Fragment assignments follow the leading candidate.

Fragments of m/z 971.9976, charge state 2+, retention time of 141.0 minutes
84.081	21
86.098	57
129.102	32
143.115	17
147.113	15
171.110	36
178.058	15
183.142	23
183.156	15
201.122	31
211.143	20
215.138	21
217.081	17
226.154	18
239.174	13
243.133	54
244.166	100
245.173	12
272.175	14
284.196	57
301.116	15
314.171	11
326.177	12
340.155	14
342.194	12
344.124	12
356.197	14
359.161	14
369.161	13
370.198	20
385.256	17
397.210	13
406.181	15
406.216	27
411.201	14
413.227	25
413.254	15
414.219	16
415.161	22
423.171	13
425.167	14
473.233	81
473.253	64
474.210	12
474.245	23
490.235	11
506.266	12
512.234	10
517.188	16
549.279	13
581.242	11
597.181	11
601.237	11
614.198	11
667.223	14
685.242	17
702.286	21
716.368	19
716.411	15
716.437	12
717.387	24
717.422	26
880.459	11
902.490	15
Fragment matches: {"y1": 147.113, "y2": 244.166, "y4": 506.266, "y6": 716.411, "b2": 171.110, "b3": 284.196, "b4": 413.227, "y1-H2O": 129.102, "y2-H2O": 226.154, "a2": 143.115, "int DAN": 301.116, "int NDN": 344.124, "int ANDN": 415.161, "int PIFD": 473.233, "imm. K-NH3": 84.081, "imm. L/I": 86.098, "y2 isotope": 245.173, "int PIFD isotope": 474.245}
Candidate: AVIEITDANDNAPIFDPK
Probability correct: 90%
Mods: none
Monoisotopic mass: 1941.9684 Da
Precursor error: +6.3 ppm
Explained intensity: 41%
Cleavages seen: 7 of 17
Precursor neutral mass: 1941.981 Da
Residues the ladder does not order: A1-V2, I5-A12, P13-I14, F15-D16

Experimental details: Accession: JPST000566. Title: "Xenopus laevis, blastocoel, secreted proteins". The sample comes from Xenopus laevis. NanoLC-MS/MS with miniaturized spray columns on Orbitrap Fusion Lumos, TripleTOF 5600 or Q Exactive. Cleaved with trypsin.